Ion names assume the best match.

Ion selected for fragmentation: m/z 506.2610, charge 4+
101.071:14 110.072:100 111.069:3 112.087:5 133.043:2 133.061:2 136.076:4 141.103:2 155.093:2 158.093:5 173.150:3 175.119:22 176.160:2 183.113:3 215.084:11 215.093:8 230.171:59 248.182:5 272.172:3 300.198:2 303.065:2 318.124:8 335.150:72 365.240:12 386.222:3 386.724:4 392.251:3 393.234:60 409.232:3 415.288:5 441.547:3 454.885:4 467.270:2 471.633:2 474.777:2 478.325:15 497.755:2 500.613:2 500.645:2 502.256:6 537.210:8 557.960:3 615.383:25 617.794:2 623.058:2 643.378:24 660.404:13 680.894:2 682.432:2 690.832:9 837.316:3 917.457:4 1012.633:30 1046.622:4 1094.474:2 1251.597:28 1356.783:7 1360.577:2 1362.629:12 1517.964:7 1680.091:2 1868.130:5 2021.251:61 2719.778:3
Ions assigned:
- 175.119: y1 +R
- 335.150: y2 +C(cam)
- 537.210: y4 +SD
- 837.316: y7 +GNE
- 1251.597: y9 +GK(tmt)
- 393.234: b1 +(tmt)-Y
- 643.378: b3 +LH
- 386.222: b4²⁺ +Q
- 1356.783: b8
- 158.093: y1-NH3
- 318.124: y2-NH3
- 617.794: y9-NH3²⁺
- 1362.629: y10-NH3
- 365.240: a1
- 478.325: a2
- 615.383: a3
- 415.288: int(GK(tmt))
- 101.071: immonium Q
- 110.072: immonium H
- 112.087: immonium R-NH3
- 133.043: immonium C(cam)
- 136.076: immonium Y
- 230.171: intact tag
Best candidate: (tmt)-YLHQGK(tmt)GNESDC(cam)R [0.99]
Mods: a TMT 6/10/11-plex tag on the N-terminus, a TMT 6/10/11-plex tag on K6 and carbamidomethylation on C12
Cleavages seen: 8 of 12
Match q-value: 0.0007
Protein match: Zinc finger and SCAN domain-containing protein 29 (ZSCAN29, Q8IWY8)
Location: 600-612
Species: Homo sapiens
Observed mass: 2021.015 Da
Residues the ladder does not order: L2-H3, G5-K6, G7-N8, S10-D11

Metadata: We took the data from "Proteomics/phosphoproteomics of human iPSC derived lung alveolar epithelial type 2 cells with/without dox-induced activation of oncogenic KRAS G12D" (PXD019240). Sampled organism(s): Homo sapiens. Recorded for this sample: strain: iPSC line with NKX2-1 GFP and SFTPC tdTomato reporters; material: iPSC-derived alveolar epithelial type 2 cells; genotype: doxycycline-inducible KRAS G12D in AAVS1; extract: whole proteome; tmt mix: doxycycline vs vehicle. The peptides result from digestion with trypsin. The peptides were measured on Q Exactive HF-X. The peak lists were processed by MaxQuant, which moves fragments of known charge to their 1+ m/z.